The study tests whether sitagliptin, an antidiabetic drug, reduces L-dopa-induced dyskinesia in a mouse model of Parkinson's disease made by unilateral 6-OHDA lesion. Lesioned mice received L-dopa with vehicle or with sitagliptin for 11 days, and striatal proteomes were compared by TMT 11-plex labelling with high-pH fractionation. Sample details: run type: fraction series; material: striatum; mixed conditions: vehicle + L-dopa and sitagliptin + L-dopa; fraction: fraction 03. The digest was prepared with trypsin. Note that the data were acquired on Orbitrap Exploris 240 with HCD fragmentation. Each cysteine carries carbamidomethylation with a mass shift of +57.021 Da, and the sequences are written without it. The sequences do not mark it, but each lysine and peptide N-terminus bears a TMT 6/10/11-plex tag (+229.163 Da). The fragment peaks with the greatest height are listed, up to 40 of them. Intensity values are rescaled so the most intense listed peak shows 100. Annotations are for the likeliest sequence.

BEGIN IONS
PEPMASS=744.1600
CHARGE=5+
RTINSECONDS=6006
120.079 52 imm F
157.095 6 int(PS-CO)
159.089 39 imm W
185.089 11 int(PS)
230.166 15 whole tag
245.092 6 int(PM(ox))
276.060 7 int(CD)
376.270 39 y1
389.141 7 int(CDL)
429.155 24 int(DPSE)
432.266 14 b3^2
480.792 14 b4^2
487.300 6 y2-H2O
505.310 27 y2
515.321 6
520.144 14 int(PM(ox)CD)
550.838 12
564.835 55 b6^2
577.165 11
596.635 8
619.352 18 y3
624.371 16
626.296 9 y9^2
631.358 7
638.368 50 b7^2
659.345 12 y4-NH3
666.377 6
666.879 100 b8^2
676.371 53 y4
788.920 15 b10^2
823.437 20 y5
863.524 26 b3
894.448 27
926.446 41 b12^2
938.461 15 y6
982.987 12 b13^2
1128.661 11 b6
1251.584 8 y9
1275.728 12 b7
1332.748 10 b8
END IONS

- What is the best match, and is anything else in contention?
  FKEPPAFGPM(ox)CDLLWSDPSEDFGNEK
Posterior probability: 99%
Runners-up: none close

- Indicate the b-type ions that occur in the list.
  b3, b4, b6, b7, b8, b10, b12 and b13.